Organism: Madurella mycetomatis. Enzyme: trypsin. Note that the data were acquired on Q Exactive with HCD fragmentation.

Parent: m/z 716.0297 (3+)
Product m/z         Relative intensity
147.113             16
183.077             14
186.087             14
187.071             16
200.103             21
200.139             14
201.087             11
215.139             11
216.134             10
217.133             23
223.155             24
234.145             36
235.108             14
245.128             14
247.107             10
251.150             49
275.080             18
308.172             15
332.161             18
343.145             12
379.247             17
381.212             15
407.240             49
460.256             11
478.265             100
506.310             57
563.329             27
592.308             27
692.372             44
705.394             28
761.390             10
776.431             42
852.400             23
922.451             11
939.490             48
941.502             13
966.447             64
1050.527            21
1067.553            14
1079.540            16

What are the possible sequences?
{"HLGVVGEC[+57.0215]NIQYALNPFSK": 0.99}

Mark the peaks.
147.11 (y1) | 187.07 (internal-GE) | 216.13 (y2-H2O) | 217.13 (internal-PF-CO) | 223.16 (a2) | 234.15 (y2) | 235.11 (internal-YA) | 245.13 (internal-PF) | 251.15 (b2) | 275.08 (internal-C[+57.0215]N) | 308.17 (b3) | 332.16 (internal-PFS) | 379.25 (a4) | 381.21 (y3) | 407.24 (b4) | 460.26 (y4-H2O) | 478.27 (y4) | 506.31 (b5) | 563.33 (b6) | 592.31 (y5) | 692.37 (b7) | 705.39 (y6) | 776.43 (y7) | 852.40 (b8) | 939.49 (y8) | 966.45 (b9) | 1050.53 (y9-NH3) | 1067.55 (y9) | 1079.54 (b10)